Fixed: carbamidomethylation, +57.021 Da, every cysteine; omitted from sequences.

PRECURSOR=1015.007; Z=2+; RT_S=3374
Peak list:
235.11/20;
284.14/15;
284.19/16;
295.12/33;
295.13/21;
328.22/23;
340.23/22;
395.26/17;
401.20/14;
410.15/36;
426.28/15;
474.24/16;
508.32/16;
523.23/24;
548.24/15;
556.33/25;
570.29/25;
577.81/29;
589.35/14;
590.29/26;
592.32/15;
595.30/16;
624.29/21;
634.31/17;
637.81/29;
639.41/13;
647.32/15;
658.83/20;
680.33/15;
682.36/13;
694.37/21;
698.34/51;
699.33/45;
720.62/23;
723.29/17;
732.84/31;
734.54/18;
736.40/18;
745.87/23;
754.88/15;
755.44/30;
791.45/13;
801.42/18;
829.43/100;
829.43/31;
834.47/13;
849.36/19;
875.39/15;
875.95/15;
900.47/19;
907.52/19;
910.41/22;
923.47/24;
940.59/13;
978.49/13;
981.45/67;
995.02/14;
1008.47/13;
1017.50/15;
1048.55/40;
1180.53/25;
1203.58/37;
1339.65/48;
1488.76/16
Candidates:
* TIAPEDAPDAPTIITIDFE 90%
PTMs: none; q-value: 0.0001; Source protein: Argininosuccinate synthase (argG, B8GXL9); Protein positions: 213-231; Species: Caulobacter vibrioides; Stretches of unproven order: T1-A7, P8-D9, P11-I14, F18-E19
Peak labels: y2 = 295.13; int. TII = 328.22; y3 = 410.15; y4 = 523.23; int. PDAPTI = 595.30; y5 = 624.29; b7-H2O = 680.33; b7 = 698.34; b9 = 910.41; b10 = 981.45; y9 = 1048.55; b15-H2O = 1488.76

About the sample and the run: The biological source of the sample is Caulobacter vibrioides NA1000. Recorded for this sample: strain: NA1000; medium: PYE. The peptides come from proteins digested with trypsin. Instrument used: timsTOF Pro.